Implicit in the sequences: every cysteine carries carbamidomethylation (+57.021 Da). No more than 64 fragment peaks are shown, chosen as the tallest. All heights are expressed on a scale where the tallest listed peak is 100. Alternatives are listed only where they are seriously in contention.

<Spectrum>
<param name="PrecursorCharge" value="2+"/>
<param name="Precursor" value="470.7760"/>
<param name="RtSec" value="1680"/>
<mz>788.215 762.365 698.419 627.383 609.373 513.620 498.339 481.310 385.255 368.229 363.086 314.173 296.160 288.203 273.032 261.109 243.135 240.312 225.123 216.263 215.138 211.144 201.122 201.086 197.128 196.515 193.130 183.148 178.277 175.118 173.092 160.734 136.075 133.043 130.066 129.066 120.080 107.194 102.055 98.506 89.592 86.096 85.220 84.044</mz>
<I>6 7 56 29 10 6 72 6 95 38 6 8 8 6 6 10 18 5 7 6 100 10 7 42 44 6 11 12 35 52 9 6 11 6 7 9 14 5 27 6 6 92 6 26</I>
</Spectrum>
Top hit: ELAELPLR - 99%
Mods: none
Elemental formula: C42H73N11O13
Precursor error: -1.6 ppm
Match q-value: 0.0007
Cleavage: one end was not made by the enzyme
Peaks accounted for:
84.044,imm. E-H2O
86.096,imm. L/I
102.055,a1
173.092,int. AE-CO
175.118,y1
183.148,int. LP-CO
201.086,int. AE
211.144,int. LP
215.138,a2
225.123,b2-H2O
243.135,b2
288.203,y2
296.160,b3-H2O
314.173,b3
368.229,y3-NH3
385.255,y3
481.310,y4-NH3
498.339,y4
609.373,y5-H2O
627.383,y5
698.419,y6

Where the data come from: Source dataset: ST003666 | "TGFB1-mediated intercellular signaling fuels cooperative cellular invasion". The sample analysed here came from Homo sapiens. Experimental condition: material: conditioned medium; strain: leader subpopulation. enzyme=trypsin. Instrument = Thermo Orbitrap Fusion Lumos Tribrid; fragmentation = HCD.